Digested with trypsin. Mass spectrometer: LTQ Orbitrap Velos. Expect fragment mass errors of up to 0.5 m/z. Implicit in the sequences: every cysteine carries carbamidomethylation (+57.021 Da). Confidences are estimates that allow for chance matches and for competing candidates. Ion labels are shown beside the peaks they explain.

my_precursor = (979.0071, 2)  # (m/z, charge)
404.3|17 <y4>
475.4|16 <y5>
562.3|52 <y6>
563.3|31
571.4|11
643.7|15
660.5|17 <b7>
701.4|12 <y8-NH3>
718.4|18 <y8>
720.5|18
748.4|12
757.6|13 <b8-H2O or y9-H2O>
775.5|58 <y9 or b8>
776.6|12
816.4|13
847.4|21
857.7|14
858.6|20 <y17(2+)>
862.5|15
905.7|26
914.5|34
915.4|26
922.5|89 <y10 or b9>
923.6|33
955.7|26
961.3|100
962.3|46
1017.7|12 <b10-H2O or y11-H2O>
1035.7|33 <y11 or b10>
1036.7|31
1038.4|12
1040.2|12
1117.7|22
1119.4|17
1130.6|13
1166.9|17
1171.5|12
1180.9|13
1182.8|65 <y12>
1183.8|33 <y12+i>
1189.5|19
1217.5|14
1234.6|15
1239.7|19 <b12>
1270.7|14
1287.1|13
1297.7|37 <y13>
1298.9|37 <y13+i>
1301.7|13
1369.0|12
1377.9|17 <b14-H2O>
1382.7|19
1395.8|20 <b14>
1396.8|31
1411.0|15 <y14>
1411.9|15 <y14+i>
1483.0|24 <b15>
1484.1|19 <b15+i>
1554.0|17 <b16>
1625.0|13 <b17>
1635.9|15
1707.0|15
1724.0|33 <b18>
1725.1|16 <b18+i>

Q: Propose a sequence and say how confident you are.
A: GLASFAIDFLM(+15.99)GGVSAAVSK (99%)

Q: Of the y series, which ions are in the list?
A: y4, y5, y6, y8, y12, y13, y14 and y17.

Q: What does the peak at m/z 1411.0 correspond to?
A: Peak m/z 1411.0 -> y14: the last 14 residues (IDFLMGGVSAAVSK), charge 1+.

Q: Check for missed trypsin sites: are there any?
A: No missed sites.